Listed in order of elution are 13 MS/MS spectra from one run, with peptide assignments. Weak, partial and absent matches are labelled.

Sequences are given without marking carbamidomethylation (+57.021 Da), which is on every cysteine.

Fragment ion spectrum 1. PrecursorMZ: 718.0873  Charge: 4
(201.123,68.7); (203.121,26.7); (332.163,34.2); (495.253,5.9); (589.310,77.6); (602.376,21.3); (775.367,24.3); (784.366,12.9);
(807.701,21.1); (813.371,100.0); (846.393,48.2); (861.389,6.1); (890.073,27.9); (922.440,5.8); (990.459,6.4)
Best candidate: SLMVSADNAHGVHPNYADKHDGNHGPK via the M+1 peak
ID confidence: 90%
Also possible: none close
Peak assignments:
(201.123,68.7) <b2>; (203.121,26.7) <?>; (332.163,34.2) <b3>; (495.253,5.9) <y9^2+>; (589.310,77.6) <b6>; (602.376,21.3) <?>; (775.367,24.3) <y14^2+>; (784.366,12.9) <y22^3+>;
(807.701,21.1) <?>; (813.371,100.0) <y23^3+>; (846.393,48.2) <y24^3+>; (861.389,6.1) <y8>; (890.073,27.9) <y25^3+>; (922.440,5.8) <?>; (990.459,6.4) <y18^2+>

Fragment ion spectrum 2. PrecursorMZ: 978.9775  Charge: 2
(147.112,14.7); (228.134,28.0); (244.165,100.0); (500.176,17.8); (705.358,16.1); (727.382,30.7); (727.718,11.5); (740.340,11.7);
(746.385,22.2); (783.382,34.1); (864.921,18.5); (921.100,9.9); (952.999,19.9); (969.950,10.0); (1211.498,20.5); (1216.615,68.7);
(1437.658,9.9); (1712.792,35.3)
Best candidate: LNYPDHPSLVDGEFQPK via the M+1 peak
ID confidence: 80%
Also possible: LNYPDHPSLVDGQFEPK via the M+1 peak (prob. 10%)
More than one sequence is compatible with the scan.
Peak assignments for the leading candidate:
(147.112,14.7) <y1>; (228.134,28.0) <b2>; (244.165,100.0) <y2>; (500.176,17.8) <?>; (705.358,16.1) <y6>; (727.382,30.7) <?>; (727.718,11.5) <?>; (740.340,11.7) <b6>;
(746.385,22.2) <?>; (783.382,34.1) <y14^2+>; (864.921,18.5) <y15^2+>; (921.100,9.9) <?>; (952.999,19.9) <?>; (969.950,10.0) <precursor-NH3^2+>; (1211.498,20.5) <?>; (1216.615,68.7) <y11>;
(1437.658,9.9) <b13>; (1712.792,35.3) <b15>

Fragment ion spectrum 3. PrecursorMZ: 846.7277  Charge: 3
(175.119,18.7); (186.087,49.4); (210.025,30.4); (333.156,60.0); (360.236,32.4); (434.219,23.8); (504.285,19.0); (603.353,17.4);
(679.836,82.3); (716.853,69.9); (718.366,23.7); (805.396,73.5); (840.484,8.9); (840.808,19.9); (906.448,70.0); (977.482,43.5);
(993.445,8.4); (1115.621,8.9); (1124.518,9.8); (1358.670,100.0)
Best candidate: NANDGISIAQTAEGAM(ox)ATSGNIMQR via the M+1 peak
ID confidence: 85%
Also possible: something else (prob. 15%)
Peak assignments:
(175.119,18.7) <y1>; (186.087,49.4) <b2>; (210.025,30.4) <?>; (333.156,60.0) <?>; (360.236,32.4) <?>; (434.219,23.8) <y3>; (504.285,19.0) <?>; (603.353,17.4) <?>;
(679.836,82.3) <?>; (716.853,69.9) <?>; (718.366,23.7) <y6>; (805.396,73.5) <y7>; (840.484,8.9) <?>; (840.808,19.9) <?>; (906.448,70.0) <y8>; (977.482,43.5) <y9>;
(993.445,8.4) <?>; (1115.621,8.9) <?>; (1124.518,9.8) <y10>; (1358.670,100.0) <?>

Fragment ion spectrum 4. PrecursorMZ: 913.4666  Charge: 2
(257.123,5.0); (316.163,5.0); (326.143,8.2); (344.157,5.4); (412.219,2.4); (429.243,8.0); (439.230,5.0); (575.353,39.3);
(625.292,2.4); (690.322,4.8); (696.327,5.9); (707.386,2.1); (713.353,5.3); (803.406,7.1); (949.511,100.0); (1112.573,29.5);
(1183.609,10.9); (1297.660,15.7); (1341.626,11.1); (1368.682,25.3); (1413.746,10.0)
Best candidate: AANSLANAYPGGYPAFIK via the M+1 peak
ID confidence: 90%
Also possible: none close
Peak assignments:
(257.123,5.0) <b3>; (316.163,5.0) <int PAF>; (326.143,8.2) <b4-H2O>; (344.157,5.4) <b4>; (412.219,2.4) <?>; (429.243,8.0) <?>; (439.230,5.0) <b5-H2O>; (575.353,39.3) <y5>;
(625.292,2.4) <b7-NH3>; (690.322,4.8) <?>; (696.327,5.9) <b8-NH3>; (707.386,2.1) <?>; (713.353,5.3) <b8>; (803.406,7.1) <?>; (949.511,100.0) <y9>; (1112.573,29.5) <y10>;
(1183.609,10.9) <y11>; (1297.660,15.7) <y12>; (1341.626,11.1) <?>; (1368.682,25.3) <y13>; (1413.746,10.0) <?>

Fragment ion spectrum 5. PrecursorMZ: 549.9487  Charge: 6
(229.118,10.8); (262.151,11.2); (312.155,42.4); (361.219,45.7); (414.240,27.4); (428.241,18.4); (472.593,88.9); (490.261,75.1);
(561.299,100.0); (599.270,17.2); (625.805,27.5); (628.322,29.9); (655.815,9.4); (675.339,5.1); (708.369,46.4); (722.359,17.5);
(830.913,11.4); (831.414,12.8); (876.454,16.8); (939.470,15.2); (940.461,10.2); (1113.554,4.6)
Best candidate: SMVEWHGIPFFHVPVDPKDKAPAFAEVSR via the M+1 peak
ID confidence: 90%
Also possible: none close
Peak assignments:
(229.118,10.8) <int VE>; (262.151,11.2) <y2>; (312.155,42.4) <int PVD>; (361.219,45.7) <y3>; (414.240,27.4) <?>; (428.241,18.4) <?>; (472.593,88.9) <y13^3+>; (490.261,75.1) <y4>;
(561.299,100.0) <y5>; (599.270,17.2) <?>; (625.805,27.5) <?>; (628.322,29.9) <int PFFHV>; (655.815,9.4) <?>; (675.339,5.1) <?>; (708.369,46.4) <y6>; (722.359,17.5) <?>;
(830.913,11.4) <?>; (831.414,12.8) <?>; (876.454,16.8) <y8>; (939.470,15.2) <?>; (940.461,10.2) <?>; (1113.554,4.6) <?>

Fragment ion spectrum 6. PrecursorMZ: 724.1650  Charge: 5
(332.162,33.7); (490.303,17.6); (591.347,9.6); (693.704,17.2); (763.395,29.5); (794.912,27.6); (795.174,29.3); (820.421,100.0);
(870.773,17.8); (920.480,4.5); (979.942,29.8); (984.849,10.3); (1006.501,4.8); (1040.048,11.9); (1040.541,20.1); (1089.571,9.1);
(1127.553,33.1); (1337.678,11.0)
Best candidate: IDKPGADLDRIRNELSVEGVTSEDWGGDTPFVK via the M+1 peak
ID confidence: 60%
Also possible: something else (prob. 40%)
Peak assignments:
(332.162,33.7) <?>; (490.303,17.6) <y4>; (591.347,9.6) <y5>; (693.704,17.2) <b19^3+>; (763.395,29.5) <y7>; (794.912,27.6) <?>; (795.174,29.3) <?>; (820.421,100.0) <y8>;
(870.773,17.8) <b24^3+>; (920.480,4.5) <?>; (979.942,29.8) <?>; (984.849,10.3) <?>; (1006.501,4.8) <y9>; (1040.048,11.9) <b19^2+>; (1040.541,20.1) <b19^2+ isotope>; (1089.571,9.1) <b20^2+>;
(1127.553,33.1) <?>; (1337.678,11.0) <?>

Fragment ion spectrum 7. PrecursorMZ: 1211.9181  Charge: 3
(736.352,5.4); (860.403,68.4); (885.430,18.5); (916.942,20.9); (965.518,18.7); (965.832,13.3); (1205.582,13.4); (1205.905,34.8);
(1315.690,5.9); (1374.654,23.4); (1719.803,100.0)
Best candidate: EVDGVKQEPFENVTIDIPEESQGKVMEEMGLR via the M+1 peak
ID confidence: 40%
Also possible: EVDGVKQEPFENVTIDIPEEAQGKVM(ox)EEMGLR via the M+1 peak (prob. 15%); something else (prob. 45%)
More than one sequence is compatible with the scan.
Peak assignments for the leading candidate:
(736.352,5.4) <b13^2+>; (860.403,68.4) <y15^2+>; (885.430,18.5) <b8>; (916.942,20.9) <y16^2+>; (965.518,18.7) <?>; (965.832,13.3) <?>; (1205.582,13.4) <precursor-H2O^3+>; (1205.905,34.8) <precursor-NH3^3+>;
(1315.690,5.9) <?>; (1374.654,23.4) <y24^2+>; (1719.803,100.0) <y15>

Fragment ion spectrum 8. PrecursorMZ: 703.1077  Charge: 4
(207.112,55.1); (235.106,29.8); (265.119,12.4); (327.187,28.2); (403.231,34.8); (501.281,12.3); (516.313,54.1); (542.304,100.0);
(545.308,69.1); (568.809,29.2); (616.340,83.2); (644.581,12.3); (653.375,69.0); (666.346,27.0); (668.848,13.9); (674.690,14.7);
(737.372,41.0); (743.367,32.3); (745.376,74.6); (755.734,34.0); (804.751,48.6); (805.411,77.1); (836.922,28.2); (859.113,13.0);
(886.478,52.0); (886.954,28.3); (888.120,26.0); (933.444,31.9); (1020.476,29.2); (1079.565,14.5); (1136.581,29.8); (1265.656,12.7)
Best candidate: FSYFLEHIVAQHAEGPSLEHLLDR via the M+1 peak
ID confidence: 90%
Also possible: none close
Peak assignments:
(207.112,55.1) <a2>; (235.106,29.8) <b2>; (265.119,12.4) <?>; (327.187,28.2) <y5^2+>; (403.231,34.8) <y3>; (501.281,12.3) <?>; (516.313,54.1) <y4>; (542.304,100.0) <?>;
(545.308,69.1) <?>; (568.809,29.2) <y10^2+>; (616.340,83.2) <?>; (644.581,12.3) <?>; (653.375,69.0) <y5>; (666.346,27.0) <?>; (668.848,13.9) <y12^2+>; (674.690,14.7) <y18^3+>;
(737.372,41.0) <y13^2+>; (743.367,32.3) <?>; (745.376,74.6) <?>; (755.734,34.0) <?>; (804.751,48.6) <?>; (805.411,77.1) <?>; (836.922,28.2) <b14^2+>; (859.113,13.0) <?>;
(886.478,52.0) <?>; (886.954,28.3) <?>; (888.120,26.0) <?>; (933.444,31.9) <?>; (1020.476,29.2) <?>; (1079.565,14.5) <y9>; (1136.581,29.8) <b9>; (1265.656,12.7) <y11>

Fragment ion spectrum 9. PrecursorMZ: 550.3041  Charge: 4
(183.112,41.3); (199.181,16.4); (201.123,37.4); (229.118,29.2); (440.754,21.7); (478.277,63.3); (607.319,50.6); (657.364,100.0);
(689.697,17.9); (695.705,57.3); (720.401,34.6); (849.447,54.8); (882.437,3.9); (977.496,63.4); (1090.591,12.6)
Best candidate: LDGPVRGN(deam)GKIIQELEGVFR
ID confidence: 85%
Also possible: something else (prob. 15%)
Peak assignments:
(183.112,41.3) <?>; (199.181,16.4) <?>; (201.123,37.4) <a2>; (229.118,29.2) <b2>; (440.754,21.7) <?>; (478.277,63.3) <y4>; (607.319,50.6) <y5>; (657.364,100.0) <y18^3+>;
(689.697,17.9) <?>; (695.705,57.3) <y19^3+>; (720.401,34.6) <y6>; (849.447,54.8) <y7>; (882.437,3.9) <?>; (977.496,63.4) <y8>; (1090.591,12.6) <y9>

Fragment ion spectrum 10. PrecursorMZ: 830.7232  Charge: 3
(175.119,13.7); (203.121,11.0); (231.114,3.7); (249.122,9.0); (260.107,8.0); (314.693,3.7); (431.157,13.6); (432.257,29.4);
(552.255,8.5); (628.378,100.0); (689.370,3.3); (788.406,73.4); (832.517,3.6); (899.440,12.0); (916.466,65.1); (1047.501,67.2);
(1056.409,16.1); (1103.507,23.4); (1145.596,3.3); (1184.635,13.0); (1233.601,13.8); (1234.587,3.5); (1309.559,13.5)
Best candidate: EFDGLSYEDIASVM(ox)QCPVGTVR via the M+1 peak
ID confidence: 90%
Also possible: none close
Peak assignments:
(175.119,13.7) <y1>; (203.121,11.0) <?>; (231.114,3.7) <?>; (249.122,9.0) <a2>; (260.107,8.0) <?>; (314.693,3.7) <y6^2+>; (431.157,13.6) <b4-H2O>; (432.257,29.4) <y4>;
(552.255,8.5) <?>; (628.378,100.0) <y6>; (689.370,3.3) <?>; (788.406,73.4) <y7>; (832.517,3.6) <?>; (899.440,12.0) <y8-NH3>; (916.466,65.1) <y8>; (1047.501,67.2) <?>;
(1056.409,16.1) <b9>; (1103.507,23.4) <?>; (1145.596,3.3) <?>; (1184.635,13.0) <?>; (1233.601,13.8) <?>; (1234.587,3.5) <?>; (1309.559,13.5) <b12-H2O>

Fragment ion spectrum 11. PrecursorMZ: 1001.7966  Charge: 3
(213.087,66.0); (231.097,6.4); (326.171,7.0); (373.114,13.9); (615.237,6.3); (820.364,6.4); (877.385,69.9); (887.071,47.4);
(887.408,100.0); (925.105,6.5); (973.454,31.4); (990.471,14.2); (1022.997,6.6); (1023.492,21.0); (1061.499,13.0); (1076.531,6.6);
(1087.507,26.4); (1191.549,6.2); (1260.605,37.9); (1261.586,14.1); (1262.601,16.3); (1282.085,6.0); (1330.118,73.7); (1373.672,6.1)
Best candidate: ETLPDCLEVTAWTSHADGSVDEIMGLR via the M+1 peak
ID confidence: 90%
Also possible: none close
Peak assignments:
(213.087,66.0) <b2-H2O>; (231.097,6.4) <b2>; (326.171,7.0) <b3-H2O>; (373.114,13.9) <int PDC>; (615.237,6.3) <?>; (820.364,6.4) <?>; (877.385,69.9) <?>; (887.071,47.4) <y24^3+>;
(887.408,100.0) <y16^2+>; (925.105,6.5) <?>; (973.454,31.4) <y18^2+>; (990.471,14.2) <?>; (1022.997,6.6) <y19^2+>; (1023.492,21.0) <y19^2+ isotope>; (1061.499,13.0) <?>; (1076.531,6.6) <y10>;
(1087.507,26.4) <y20^2+>; (1191.549,6.2) <y11>; (1260.605,37.9) <?>; (1261.586,14.1) <?>; (1262.601,16.3) <y12>; (1282.085,6.0) <?>; (1330.118,73.7) <y24^2+>; (1373.672,6.1) <?>

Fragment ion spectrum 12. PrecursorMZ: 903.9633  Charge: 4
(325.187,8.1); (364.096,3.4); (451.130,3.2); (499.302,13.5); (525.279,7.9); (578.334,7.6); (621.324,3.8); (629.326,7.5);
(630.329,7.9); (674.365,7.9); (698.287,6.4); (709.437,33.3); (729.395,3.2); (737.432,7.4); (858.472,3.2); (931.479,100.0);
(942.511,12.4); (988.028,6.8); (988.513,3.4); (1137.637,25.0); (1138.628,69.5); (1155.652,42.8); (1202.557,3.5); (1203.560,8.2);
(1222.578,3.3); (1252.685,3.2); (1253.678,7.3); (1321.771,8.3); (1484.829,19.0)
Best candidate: IVPLWQGPGWNADMALPYEALDAQHQPLPVQR via the M+2 peak
ID confidence: 60%
Also possible: something else (prob. 40%)
Peak assignments:
(325.187,8.1) <int PVQ>; (364.096,3.4) <?>; (451.130,3.2) <?>; (499.302,13.5) <y4>; (525.279,7.9) <?>; (578.334,7.6) <?>; (621.324,3.8) <y16^3+>; (629.326,7.5) <?>;
(630.329,7.9) <?>; (674.365,7.9) <?>; (698.287,6.4) <?>; (709.437,33.3) <y6>; (729.395,3.2) <?>; (737.432,7.4) <b6>; (858.472,3.2) <?>; (931.479,100.0) <y16^2+>;
(942.511,12.4) <?>; (988.028,6.8) <y17^2+>; (988.513,3.4) <?>; (1137.637,25.0) <?>; (1138.628,69.5) <?>; (1155.652,42.8) <?>; (1202.557,3.5) <?>; (1203.560,8.2) <?>;
(1222.578,3.3) <?>; (1252.685,3.2) <?>; (1253.678,7.3) <?>; (1321.771,8.3) <?>; (1484.829,19.0) <?>

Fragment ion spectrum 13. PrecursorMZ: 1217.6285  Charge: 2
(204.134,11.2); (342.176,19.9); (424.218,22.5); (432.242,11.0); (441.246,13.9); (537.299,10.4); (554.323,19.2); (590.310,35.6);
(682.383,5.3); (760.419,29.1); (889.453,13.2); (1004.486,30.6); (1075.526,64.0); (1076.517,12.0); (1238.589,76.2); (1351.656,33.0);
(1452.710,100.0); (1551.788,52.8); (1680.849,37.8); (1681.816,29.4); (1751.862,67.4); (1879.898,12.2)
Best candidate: VIGGNLQAEVTLYADEGLSADLGK via the M+1 peak
ID confidence: 99%
Also possible: none close
Peak assignments:
(204.134,11.2) <y2>; (342.176,19.9) <int IGGN>; (424.218,22.5) <b5-NH3>; (432.242,11.0) <y4>; (441.246,13.9) <b5>; (537.299,10.4) <b6-NH3>; (554.323,19.2) <b6>; (590.310,35.6) <y6>;
(682.383,5.3) <b7>; (760.419,29.1) <y8>; (889.453,13.2) <y9>; (1004.486,30.6) <y10>; (1075.526,64.0) <y11>; (1076.517,12.0) <?>; (1238.589,76.2) <y12>; (1351.656,33.0) <y13>;
(1452.710,100.0) <y14>; (1551.788,52.8) <y15>; (1680.849,37.8) <y16>; (1681.816,29.4) <?>; (1751.862,67.4) <y17>; (1879.898,12.2) <y18>

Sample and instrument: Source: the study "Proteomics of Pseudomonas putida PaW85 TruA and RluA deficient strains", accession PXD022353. Sample: Pseudomonas putida KT2440. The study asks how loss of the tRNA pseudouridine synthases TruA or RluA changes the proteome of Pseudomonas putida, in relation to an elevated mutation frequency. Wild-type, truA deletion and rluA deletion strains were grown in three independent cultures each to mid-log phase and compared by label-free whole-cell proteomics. Conditions of this sample: strain: PaW85 (KT2440 isogenic); material: whole cells; genotype: rluA deletion; medium: M9 glucose + casamino acids; time: mid-log phase. The protease used was trypsin. Analysis was carried out on LTQ Orbitrap XL.